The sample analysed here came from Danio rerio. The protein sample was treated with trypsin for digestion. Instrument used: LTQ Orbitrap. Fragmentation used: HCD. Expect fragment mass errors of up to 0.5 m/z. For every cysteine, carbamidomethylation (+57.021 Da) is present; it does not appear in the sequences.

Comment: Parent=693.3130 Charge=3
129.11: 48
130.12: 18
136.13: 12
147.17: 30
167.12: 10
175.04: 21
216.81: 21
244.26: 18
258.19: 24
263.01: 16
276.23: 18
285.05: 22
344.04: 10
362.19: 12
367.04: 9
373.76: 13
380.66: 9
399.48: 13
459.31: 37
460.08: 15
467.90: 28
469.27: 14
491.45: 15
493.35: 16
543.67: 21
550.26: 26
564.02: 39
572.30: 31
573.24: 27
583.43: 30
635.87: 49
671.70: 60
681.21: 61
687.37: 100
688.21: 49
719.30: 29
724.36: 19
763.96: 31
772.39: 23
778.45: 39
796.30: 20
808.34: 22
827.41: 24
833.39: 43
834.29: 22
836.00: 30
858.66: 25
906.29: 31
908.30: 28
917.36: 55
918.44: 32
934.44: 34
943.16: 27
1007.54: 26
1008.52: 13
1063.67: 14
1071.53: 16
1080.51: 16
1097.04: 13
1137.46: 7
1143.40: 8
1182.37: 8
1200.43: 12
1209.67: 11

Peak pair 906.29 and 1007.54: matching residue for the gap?
gap=101.25; residue=threonine (T); residue mass=101.05

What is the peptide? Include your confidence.
RTEEFDQTHTNPSQMEK 0.99

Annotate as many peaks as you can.
y_1 (147.17), y_2 (276.23), y_6 (719.30), y_7 (833.39), y_8 (934.44), y_8²⁺ (467.90), y_9 (1071.53), b_2 (258.19), b_6 (778.45), b_7 (906.29), b_8 (1007.54), b_13²⁺ (772.39), b_14-H2O²⁺ (827.41), a_1 or y_1-H2O (129.11), prec-H2O³⁺ (687.37), y_7 iso1 (834.29), b_8 iso1 (1008.52)

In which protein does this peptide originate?
Tripeptidyl-peptidase 2 (tpp2, R4GDQ0), residues 152 to 168.

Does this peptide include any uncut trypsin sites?
Yes, 1: after R1.

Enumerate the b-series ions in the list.
b2, b6, b7, b8 and b13.

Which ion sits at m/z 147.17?
The peak at m/z 147.17 belongs to y_1, i.e. the last residue (K), charge 1+.